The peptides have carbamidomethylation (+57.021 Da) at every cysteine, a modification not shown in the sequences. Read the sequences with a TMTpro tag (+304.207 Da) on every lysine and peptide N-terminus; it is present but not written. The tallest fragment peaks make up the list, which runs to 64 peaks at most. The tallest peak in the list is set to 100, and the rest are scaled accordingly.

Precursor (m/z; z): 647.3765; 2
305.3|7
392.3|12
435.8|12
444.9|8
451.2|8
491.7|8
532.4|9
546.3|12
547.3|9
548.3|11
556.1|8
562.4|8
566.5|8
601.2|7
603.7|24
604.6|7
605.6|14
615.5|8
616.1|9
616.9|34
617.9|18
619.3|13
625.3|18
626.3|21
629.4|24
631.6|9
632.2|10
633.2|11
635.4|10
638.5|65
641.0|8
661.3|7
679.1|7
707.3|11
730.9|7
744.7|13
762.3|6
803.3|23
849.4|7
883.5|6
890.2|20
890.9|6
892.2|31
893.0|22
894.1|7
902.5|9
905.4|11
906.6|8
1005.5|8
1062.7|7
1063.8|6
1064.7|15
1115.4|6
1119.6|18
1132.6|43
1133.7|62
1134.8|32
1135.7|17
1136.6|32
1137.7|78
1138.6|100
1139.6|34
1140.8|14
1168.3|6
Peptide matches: {"SVGLTSGVNR": "very strong, 99%"}
PTMs: only the fixed ones | Chemical formula: C48[13C]7H97N15[15N]2O18 | Calculated mass: 1292.7373 Da | Mass error: +0.9 ppm | Matched intensity: 18% | Bond coverage: 8 of 9 | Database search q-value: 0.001 | Protein: Peroxisomal membrane protein 11A (Pex11a, Q9Z211) | Residues: 107-116 | Protein's organism: Mus musculus
Annotation:
305.3|7 <?>
392.3|12 <b1+>
435.8|12 <?>
444.9|8 <?>
451.2|8 <?>
491.7|8 <?>
532.4|9 <y5+>
546.3|12 <?>
547.3|9 <?>
548.3|11 <b3+>
556.1|8 <?>
562.4|8 <?>
566.5|8 <?>
601.2|7 <?>
603.7|24 <?>
604.6|7 <?>
605.6|14 <?>
615.5|8 <y6-H2O+>
616.1|9 <?>
616.9|34 <?>
617.9|18 <?>
619.3|13 <?>
625.3|18 <?>
626.3|21 <?>
629.4|24 <?>
631.6|9 <?>
632.2|10 <?>
633.2|11 <y6+>
635.4|10 <?>
638.5|65 <prec-H2O++>
641.0|8 <?>
661.3|7 <b4+>
679.1|7 <?>
707.3|11 <?>
730.9|7 <?>
744.7|13 <?>
762.3|6 <b5+>
803.3|23 <y8+>
849.4|7 <b6+>
883.5|6 <?>
890.2|20 <?>
890.9|6 <?>
892.2|31 <?>
893.0|22 <?>
894.1|7 <?>
902.5|9 <y9+>
905.4|11 <?>
906.6|8 <?>
1005.5|8 <b8+>
1062.7|7 <?>
1063.8|6 <?>
1064.7|15 <?>
1115.4|6 <?>
1119.6|18 <b9+>
1132.6|43 <?>
1133.7|62 <?>
1134.8|32 <?>
1135.7|17 <?>
1136.6|32 <?>
1137.7|78 <?>
1138.6|100 <?>
1139.6|34 <?>
1140.8|14 <?>
1168.3|6 <?>

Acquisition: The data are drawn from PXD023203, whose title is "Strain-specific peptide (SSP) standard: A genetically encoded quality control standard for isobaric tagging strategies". Species: Mus musculus. The peptides come from proteins digested with trypsin. Fragmentation by CID; spectra measured on Orbitrap Eclipse. Low-resolution MS/MS; allow 0.5 m/z on fragment masses.